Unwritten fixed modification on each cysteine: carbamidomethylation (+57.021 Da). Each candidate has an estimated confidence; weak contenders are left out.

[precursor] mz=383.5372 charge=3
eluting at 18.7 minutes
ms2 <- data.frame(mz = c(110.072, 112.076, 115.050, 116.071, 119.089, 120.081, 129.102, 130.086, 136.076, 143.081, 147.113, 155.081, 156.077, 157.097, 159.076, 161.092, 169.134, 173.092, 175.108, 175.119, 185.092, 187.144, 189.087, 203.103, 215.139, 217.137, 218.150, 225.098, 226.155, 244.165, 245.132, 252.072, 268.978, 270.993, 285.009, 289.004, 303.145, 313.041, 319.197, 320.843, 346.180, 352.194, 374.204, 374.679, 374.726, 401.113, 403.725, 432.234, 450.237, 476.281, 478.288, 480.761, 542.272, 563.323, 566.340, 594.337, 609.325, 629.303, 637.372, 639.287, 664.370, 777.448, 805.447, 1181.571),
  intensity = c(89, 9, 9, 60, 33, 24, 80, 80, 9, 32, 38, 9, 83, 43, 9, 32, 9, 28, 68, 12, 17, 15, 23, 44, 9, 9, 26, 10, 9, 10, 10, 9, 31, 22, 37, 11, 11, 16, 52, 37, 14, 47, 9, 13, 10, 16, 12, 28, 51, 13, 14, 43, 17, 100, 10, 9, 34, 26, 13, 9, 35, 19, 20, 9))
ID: STPGHRPLFH
Confidence: very likely
Lower-ranked matches: none found
Calculated monoisotopic mass: 1147.5887 Da; Precursor mass error: +1.0 ppm; Share of listed intensity explained: 22%; Cleavages seen: 5 of 9; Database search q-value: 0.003; Protein match: Ribosome production factor 2 homolog (A0A0F7SQP3); Species: Phaffia rhodozyma; Measured neutral mass: 1147.590 Da; Termini: one end was not made by the enzyme; Order not shown by the fragments: S1-T2, H5-L8
Assignments:
imm. H 110.072
imm. F 120.081
y1 156.077
a2 161.092
b2 189.087
y2 303.145
y8(3+) 320.843
y6(2+) 403.725
y7(2+) 432.234
y8(2+) 480.761

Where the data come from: The material is from Phaffia rhodozyma. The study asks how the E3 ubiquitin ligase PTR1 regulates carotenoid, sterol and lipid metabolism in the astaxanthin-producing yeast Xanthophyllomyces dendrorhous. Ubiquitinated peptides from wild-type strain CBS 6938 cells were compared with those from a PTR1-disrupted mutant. Proteins were extracted from 12 h cultures in urea buffer, alkylated with iodoacetamide, digested with trypsin and desalted on C18. K-ε-GG peptides were enriched by antibody. Analysis used nanoLC C18 on a Q Exactive HF-X in positive mode, DDA top20 with HCD. Sample conditions: strain: CBS 6938; genotype: wild type; material: cells; time: 12 h culture; extract: K-ε-GG ubiquitin remnant peptide enrichment. Proteins were subjected to digestion with trypsin. Mass spectrometer Q Exactive HF-X, fragmentation HCD.